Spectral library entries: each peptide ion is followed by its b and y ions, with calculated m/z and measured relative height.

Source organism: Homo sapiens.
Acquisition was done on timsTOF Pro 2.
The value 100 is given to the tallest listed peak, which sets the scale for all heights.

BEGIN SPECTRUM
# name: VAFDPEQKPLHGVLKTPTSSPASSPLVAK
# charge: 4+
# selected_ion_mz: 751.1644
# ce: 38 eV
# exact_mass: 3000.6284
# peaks
#1 218.150 69 (y2)
#2 317.218 40 (y3)
#3 433.208 25 (b4)
#4 435.258 100 (y9(2+))
#5 478.774 54 (y10(2+))
#6 527.355 46 (y5)
#7 614.387 46 (y6)
#8 621.340 88 (y13(2+))
#9 659.304 12 (b6)
#10 671.864 88 (y14(2+))
#11 701.419 25 (y7)
#12 735.912 35 (y15(2+))
#13 772.456 56 (y8)
#14 787.362 44 (b7)
#15 869.509 67 (y9)
#16 870.499 28 (y18(2+))
#17 880.988 41 (b16(2+))
#18 956.541 41 (y10)
#19 1012.510 11 (b9)
#20 1043.573 27 (y11)
#21 1044.097 35 (y21(2+))
#22 1108.144 11 (y22(2+))
#23 1144.621 42 (y12)
#24 1151.115 34 (b22(2+))
#25 1241.674 31 (y13)
#26 1342.721 30 (y14)
#27 1342.734 26 (y26(2+))
END SPECTRUM

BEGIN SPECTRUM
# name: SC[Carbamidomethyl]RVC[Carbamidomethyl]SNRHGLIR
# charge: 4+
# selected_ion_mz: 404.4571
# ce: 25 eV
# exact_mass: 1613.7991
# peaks
#1 288.203 15 (y2)
#2 298.187 31 (y5(2+))
#3 401.287 13 (y3)
#4 404.171 48 (b3)
#5 433.259 31 (y7(2+))
#6 458.309 49 (y4)
#7 476.775 100 (y8(2+))
#8 503.239 28 (b4)
#9 510.727 34 (b8(2+))
#10 556.791 44 (y9(2+))
#11 595.367 67 (y5)
#12 606.325 30 (y10(2+))
#13 663.270 13 (b5)
END SPECTRUM

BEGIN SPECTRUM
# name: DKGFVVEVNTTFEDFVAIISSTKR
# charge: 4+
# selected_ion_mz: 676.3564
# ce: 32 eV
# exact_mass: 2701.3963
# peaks
#1 438.269 75 (y8(2+))
#2 448.219 17 (b4)
#3 491.294 36 (y4)
#4 547.287 100 (b5)
#5 578.326 79 (y5)
#6 618.851 36 (y11(2+))
#7 646.356 40 (b6)
#8 683.372 35 (y12(2+))
#9 691.410 75 (y6)
#10 756.906 71 (y13(2+))
#11 775.398 35 (b7)
#12 804.494 44 (y7)
#13 807.430 40 (y14(2+))
#14 857.954 90 (y15(2+))
#15 875.531 56 (y8)
#16 974.599 16 (y9)
#17 988.510 49 (b9)
END SPECTRUM

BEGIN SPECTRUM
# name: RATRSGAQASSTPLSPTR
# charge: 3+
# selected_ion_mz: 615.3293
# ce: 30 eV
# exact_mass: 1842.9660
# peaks
#1 329.193 22 (b3)
#2 335.698 59 (y6(2+))
#3 373.219 19 (y3)
#4 386.222 78 (y7(2+))
#5 414.725 96 (b8(2+))
#6 450.244 100 (b9(2+))
#7 460.251 85 (y4)
#8 493.760 43 (b10(2+))
#9 537.276 67 (b11(2+))
#10 573.336 83 (y5)
#11 587.800 44 (b12(2+))
#12 670.388 91 (y6)
#13 692.868 56 (b14(2+))
#14 700.385 52 (b7)
#15 736.384 20 (b15(2+))
#16 771.436 100 (y7)
#17 844.440 19 (y17(2+))
#18 858.468 54 (y8)
#19 945.500 48 (y9)
#20 1144.596 74 (y11)
END SPECTRUM

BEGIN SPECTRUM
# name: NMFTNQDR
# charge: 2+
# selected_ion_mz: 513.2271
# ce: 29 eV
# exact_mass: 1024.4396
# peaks
#1 393.159 31 (b3)
#2 418.204 72 (y3)
#3 532.247 18 (y4)
#4 633.295 100 (y5)
#5 780.363 48 (y6)
#6 911.404 37 (y7)
END SPECTRUM